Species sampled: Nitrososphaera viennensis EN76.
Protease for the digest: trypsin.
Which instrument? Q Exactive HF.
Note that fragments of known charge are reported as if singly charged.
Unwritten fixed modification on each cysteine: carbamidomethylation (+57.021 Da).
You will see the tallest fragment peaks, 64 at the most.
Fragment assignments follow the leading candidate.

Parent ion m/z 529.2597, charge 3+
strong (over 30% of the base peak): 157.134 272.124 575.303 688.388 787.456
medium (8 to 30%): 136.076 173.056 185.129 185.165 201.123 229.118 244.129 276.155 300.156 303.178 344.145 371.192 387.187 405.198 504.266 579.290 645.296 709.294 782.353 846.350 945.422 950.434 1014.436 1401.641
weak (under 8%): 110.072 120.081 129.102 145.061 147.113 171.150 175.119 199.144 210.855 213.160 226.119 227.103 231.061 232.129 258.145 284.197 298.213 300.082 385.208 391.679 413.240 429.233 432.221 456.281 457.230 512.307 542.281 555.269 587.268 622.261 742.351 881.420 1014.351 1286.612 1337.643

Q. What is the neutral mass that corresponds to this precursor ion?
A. 1584.757 Da [(m/z − 1.00728) × 3].

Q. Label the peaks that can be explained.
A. 110.072 = immonium H; 157.134 = a2; 175.119 = y1; 185.129 = b2; 300.156 = b3; 303.178 = y2; 344.145 = int. DLD; 413.240 = b4; 457.230 = int. LDLD; 555.269 = y10-CH4SO 2+; 587.268 = y10 2+; 622.261 = y5; 645.296 = y6-CH4SO; 709.294 = y6; 782.353 = y7-CH4SO; 846.350 = y7; 881.420 = y8-CH4SO; 945.422 = y8; 1286.612 = y11; 1337.643 = y12-CH4SO; 1401.641 = y12

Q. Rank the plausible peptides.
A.
  ALDLDIVHSGM[Oxidation]DQR, probability 0.99

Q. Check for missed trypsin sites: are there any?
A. No.

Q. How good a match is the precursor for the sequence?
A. Theory gives m/z 529.2595; the error is then +0.4 ppm.